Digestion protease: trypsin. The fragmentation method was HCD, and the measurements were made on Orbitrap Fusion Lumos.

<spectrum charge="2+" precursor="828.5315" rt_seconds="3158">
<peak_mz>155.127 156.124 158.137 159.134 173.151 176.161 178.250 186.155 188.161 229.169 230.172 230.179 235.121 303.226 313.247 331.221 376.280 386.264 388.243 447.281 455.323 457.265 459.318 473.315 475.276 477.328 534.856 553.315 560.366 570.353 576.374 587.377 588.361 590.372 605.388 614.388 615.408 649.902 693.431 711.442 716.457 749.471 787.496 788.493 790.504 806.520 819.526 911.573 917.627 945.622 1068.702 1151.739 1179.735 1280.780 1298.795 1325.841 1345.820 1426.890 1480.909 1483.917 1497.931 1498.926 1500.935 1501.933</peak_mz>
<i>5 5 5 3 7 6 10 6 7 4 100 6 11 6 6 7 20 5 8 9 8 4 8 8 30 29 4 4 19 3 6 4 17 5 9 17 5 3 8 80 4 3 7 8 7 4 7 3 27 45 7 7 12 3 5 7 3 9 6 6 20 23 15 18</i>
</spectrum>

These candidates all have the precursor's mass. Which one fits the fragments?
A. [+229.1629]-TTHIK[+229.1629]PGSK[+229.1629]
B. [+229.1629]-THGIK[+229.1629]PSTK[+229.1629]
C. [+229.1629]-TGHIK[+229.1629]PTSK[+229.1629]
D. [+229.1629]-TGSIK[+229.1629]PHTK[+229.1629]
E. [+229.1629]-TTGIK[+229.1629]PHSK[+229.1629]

Answer: D

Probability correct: 0.99
Assignments: intact tag 230.172, internal-PH 235.121, a1 303.226, b1 331.221, y1 376.280, b2 388.243, a3 447.281, internal-K[+229.1629]P 455.323, b3-H2O 457.265, y2-H2O 459.318, b5++ 473.315, b3 475.276, y2 477.328, y5++ 534.856, a4 560.366, b4-H2O 570.353, b4 588.361, b7++ 590.372, y3 614.388, internal-GSIK[+229.1629] 615.408, y4-H2O 693.431, y4 711.442, parent-H2O++ 819.526, a5 917.627, b5 945.622, y5 1068.702, a7 1151.739, b7 1179.735, b8 1280.780, y8 1325.841